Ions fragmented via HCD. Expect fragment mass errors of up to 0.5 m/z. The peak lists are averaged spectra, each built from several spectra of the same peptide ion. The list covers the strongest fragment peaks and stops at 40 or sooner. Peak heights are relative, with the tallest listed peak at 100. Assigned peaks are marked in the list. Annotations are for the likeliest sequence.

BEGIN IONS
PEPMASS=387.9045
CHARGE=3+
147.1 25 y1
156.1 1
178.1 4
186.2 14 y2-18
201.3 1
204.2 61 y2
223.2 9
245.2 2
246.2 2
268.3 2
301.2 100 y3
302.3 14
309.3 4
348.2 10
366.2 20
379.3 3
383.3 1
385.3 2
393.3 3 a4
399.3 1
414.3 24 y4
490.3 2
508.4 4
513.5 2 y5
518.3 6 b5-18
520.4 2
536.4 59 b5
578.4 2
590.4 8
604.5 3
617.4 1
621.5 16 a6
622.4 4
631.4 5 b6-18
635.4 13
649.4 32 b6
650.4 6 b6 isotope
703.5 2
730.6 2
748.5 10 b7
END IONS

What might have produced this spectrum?
GLHIDLVLPGK (secure)